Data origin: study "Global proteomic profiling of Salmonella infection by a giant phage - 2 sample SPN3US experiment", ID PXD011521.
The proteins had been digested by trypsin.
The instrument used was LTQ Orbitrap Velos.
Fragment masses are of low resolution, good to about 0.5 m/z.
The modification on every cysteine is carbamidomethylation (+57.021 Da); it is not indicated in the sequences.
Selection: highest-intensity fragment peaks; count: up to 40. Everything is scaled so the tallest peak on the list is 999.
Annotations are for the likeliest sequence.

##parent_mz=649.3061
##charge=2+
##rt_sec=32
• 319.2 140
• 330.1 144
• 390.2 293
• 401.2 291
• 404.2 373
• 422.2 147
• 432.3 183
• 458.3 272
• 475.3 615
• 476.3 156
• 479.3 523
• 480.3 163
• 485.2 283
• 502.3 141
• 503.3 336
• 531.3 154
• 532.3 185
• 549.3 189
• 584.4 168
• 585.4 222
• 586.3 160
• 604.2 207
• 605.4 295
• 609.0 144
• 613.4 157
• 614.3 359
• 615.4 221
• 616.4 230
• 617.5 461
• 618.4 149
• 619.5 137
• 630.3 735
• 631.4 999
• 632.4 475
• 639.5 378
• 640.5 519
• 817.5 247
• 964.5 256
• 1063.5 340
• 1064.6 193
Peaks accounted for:
640.5 p-18^2+
1063.5 y(9)
964.5 y(8)
817.5 y(7)
616.4 y(5)
1064.6 y(9) 13C
532.3 y(9)^2+
First choice: SM[+15.9949]VM[+15.9949]NSQEVLK
Reliability: secure
Molecular formula: C52H92N14O20S2
Monoisotopic mass: 1296.6054 Da
Precursor error: -6.0 ppm
Intensity explained: 17%
Cleavages seen: 4 of 10
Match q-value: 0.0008
Measured neutral mass: 1296.598 Da
Residues whose order the peaks leave open: S1-M2, N5-S6, Q7-K11